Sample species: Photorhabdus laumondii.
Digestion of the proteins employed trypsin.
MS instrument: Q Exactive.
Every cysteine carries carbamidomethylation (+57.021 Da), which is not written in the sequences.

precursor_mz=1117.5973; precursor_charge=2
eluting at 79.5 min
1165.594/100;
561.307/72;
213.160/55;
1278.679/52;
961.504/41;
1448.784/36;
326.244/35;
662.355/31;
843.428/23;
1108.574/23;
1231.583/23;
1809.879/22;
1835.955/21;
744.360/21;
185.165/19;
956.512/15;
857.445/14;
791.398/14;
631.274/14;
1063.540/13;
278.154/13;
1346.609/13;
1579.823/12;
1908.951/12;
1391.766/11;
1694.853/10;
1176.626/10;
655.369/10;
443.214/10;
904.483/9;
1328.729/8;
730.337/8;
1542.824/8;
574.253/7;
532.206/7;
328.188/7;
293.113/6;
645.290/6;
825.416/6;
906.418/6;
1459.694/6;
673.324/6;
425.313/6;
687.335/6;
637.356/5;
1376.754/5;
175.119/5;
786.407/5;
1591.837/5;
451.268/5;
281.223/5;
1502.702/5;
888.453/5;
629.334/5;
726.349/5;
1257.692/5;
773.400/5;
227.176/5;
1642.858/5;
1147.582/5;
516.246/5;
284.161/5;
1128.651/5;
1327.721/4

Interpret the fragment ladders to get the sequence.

In neutral form, the 2+ precursor at m/z 1117.5973 has a mass of 2233.180 Da.

y series from the C-terminal end, starting value H2O + H+ (19.018):
y2 278.154: +259.136 = a gap consistent with K + M
y(n) 561.307: +283.153 = an unresolved gap
y(n) 662.355: +101.048 = T
y(n) 791.398: +129.043 = E
y(n) 904.483: +113.085 = L/I
y(n) 961.504: +57.021 = G
y(n) 1108.574: +147.070 = F
y(n) 1165.594: +57.020 = G
y(n) 1278.679: +113.085 = L/I
y(n) 1391.766: +113.087 = L/I
y(n) 1448.784: +57.018 = G
y(n) 1579.823: +131.039 = M
y(n) 1694.853: +115.030 = D
y(n) 1809.879: +115.026 = D
y(n) 1908.951: +99.072 = V
Gap from the last y ion to MH+: 325.24 = an unresolved gap

Start at 1.007 (a proton) and follow the b series from the N-terminus:
b2 213.160: +212.153 = a gap consistent with L/I + V
b3 326.244: +113.084 = L/I
b4 425.313: +99.069 = V
b6 655.369: +230.056 = a gap consistent with D + D
b7 786.407: +131.038 = M
b8 843.428: +57.021 = G
b9 956.512: +113.084 = L/I

From these steps alone: {212.153}LVDDMGLLGFGLET{283.153}{259.136}. I and L are not distinguished.

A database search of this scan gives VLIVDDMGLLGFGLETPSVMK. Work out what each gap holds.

212.153: VL, 212.152 by calculation
283.153: PSV, 283.153 by calculation
259.136: MK, 259.135 by calculation
Peptide mass: 2233.174 Da (calculated).

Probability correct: 99%
Peak labels:
mz,ion
1165.59,y11
561.31,y5
213.16,b2
1278.68,y12
961.50,y9
1448.78,y14
326.24,b3
662.36,y6
843.43,b8
1108.57,y10
1809.88,y17
185.17,a2
956.51,b9
791.40,y7
278.15,y2
1579.82,y15
1908.95,y18
1391.77,y13
1694.85,y16
655.37,b6
443.21,internal-IVDD
904.48,y8
328.19,internal-IVD
825.42,b8-H2O
425.31,b4
637.36,b6-H2O
786.41,b7
227.18,internal-LI
1147.58,y11-H2O
284.16,internal-PSV